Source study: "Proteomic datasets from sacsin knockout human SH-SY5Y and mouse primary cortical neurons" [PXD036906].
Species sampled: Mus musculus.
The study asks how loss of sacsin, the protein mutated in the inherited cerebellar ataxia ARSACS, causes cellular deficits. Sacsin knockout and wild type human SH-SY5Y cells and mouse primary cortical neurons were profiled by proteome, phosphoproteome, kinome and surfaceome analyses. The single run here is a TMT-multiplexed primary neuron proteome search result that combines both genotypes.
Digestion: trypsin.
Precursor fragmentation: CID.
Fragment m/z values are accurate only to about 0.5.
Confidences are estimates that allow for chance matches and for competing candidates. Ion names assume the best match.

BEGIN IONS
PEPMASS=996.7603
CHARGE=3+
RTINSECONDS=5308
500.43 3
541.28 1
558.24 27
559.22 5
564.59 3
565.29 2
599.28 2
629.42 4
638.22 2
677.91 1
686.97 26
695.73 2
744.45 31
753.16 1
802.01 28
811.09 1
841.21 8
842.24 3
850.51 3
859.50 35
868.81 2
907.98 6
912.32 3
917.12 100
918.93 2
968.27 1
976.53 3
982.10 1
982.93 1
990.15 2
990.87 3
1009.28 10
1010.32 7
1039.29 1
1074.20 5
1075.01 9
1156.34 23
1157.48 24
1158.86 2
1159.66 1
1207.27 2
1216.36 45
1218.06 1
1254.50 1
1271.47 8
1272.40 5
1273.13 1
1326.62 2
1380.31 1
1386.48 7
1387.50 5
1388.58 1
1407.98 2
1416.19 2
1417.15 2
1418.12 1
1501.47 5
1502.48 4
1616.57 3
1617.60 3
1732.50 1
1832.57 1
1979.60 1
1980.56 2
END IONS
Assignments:
y4 558.24
y7 841.21
y8 912.32
y9 1009.28
y10 1156.34
y11 1271.47
y12 1386.48
y13 1501.47
y14 1616.57
b6^2 500.43
b7^2 564.59
b8^2 629.42
b9^2 686.97
b11^2 802.01
b12^2 859.50
b13 1832.57
b13^2 917.12
b14^2 990.15
b16^2 1074.20
b19^2 1216.36
b13-18^2 907.98
b10^2 or y6 744.45
y4 iso1 559.22
y7 iso1 842.24
y9 iso1 1010.32
y11 iso1 1272.40
y12 iso1 1387.50
y13 iso1 1502.48
y14 iso1 1617.60
Putative peptide: (+229.16)-SYSRFEEEDDDDDFPAPADGYYR
Reliability: high, 99%
Chemical formula: C128[13C]4H179N30[15N]O49 | Calculated mass: 2987.2572 Da | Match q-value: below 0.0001 | Taxon: Mus musculus | Order not shown by the fragments: S1-E6, P17-D19, G20-R23